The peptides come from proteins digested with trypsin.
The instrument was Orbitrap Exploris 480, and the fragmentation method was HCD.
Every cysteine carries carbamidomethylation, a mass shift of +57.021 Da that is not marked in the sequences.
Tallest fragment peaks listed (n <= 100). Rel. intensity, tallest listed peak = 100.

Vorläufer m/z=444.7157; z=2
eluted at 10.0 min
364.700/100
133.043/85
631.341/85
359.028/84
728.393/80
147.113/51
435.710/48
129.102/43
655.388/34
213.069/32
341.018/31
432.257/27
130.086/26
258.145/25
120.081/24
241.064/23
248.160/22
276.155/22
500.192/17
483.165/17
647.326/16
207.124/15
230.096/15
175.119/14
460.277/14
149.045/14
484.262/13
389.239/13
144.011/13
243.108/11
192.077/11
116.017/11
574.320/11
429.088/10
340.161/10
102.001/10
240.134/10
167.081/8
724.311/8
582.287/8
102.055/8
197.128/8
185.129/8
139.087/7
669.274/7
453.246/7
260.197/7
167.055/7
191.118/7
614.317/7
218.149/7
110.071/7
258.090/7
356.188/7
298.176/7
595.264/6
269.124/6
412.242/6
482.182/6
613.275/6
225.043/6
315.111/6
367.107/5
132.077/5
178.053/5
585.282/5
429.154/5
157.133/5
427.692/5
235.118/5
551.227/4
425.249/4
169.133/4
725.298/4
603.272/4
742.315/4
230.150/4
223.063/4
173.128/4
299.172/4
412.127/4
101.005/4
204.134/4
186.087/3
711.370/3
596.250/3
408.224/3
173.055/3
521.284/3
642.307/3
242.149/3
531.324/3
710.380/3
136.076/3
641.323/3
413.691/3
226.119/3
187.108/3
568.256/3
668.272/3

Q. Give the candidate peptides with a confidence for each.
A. CPGNALEK [0.99]

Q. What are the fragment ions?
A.
147.113 → y1
276.155 → y2
389.239 → y3
460.277 → y4
574.320 → y5
631.341 → y6
728.393 → y7
364.700 → y7^2
258.090 → b2
315.111 → b3
429.154 → b4
500.192 → b5
613.275 → b6
742.315 → b7
129.102 → y1-H2O
130.086 → y1-NH3
258.145 → y2-H2O
614.317 → y6-NH3
710.380 → y7-H2O
711.370 → y7-NH3
356.188 → y7-NH3^2
412.127 → b4-NH3
482.182 → b5-H2O
483.165 → b5-NH3
595.264 → b6-H2O
596.250 → b6-NH3
724.311 → b7-H2O
725.298 → b7-NH3
133.043 → a1
230.096 → a2
585.282 → a6
435.710 → precursor-H2O^2
157.133 → AL-CO internal
185.129 → AL internal
186.087 → NA internal
243.108 → GNA internal
269.124 → PGN internal
299.172 → NAL internal
340.161 → PGNA internal
453.246 → PGNAL internal
582.287 → PGNALE internal
102.055 → immonium E